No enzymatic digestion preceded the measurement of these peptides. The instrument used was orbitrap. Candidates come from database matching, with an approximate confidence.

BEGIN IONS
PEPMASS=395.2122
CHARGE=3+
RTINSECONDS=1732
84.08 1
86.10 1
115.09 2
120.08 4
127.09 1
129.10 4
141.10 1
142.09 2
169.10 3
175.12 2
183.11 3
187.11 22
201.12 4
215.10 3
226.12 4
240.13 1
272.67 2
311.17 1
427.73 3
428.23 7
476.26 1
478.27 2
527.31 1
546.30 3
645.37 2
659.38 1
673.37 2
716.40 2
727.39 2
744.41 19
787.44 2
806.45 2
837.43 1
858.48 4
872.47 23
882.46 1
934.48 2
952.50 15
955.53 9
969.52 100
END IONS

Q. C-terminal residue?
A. It is arginine (R).

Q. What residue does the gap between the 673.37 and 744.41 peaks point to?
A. A gap of 71.04 fits alanine (A), residue mass 71.04.

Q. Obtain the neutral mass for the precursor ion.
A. 1182.615 Da [(m/z − 1.00728) × 3].

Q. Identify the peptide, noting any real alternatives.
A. DVPQAEVGRGR
Match confidence: very strong, 99%

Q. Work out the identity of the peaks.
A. y9 (969.52); y8 (872.47); a2 (187.11); y7 (744.41); internal-PQ (226.12); y8-H2O++ (427.73); b2 (215.10); b9-H2O (934.48); y7-NH3 (727.39); y5++ (272.67); y1 (175.12); y6 (673.37); y9-H2O++ (476.26); y5-NH3 (527.31)

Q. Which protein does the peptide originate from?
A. EP300-interacting inhibitor of differentiation 2 (EID2, Q8N6I1), residues 21 to 31.

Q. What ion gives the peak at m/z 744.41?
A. What appears at m/z 744.41 is y7, namely the last 7 residues (AEVGRGR), charge 1+.

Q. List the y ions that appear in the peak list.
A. y1, y5, y6, y7, y8 and y9.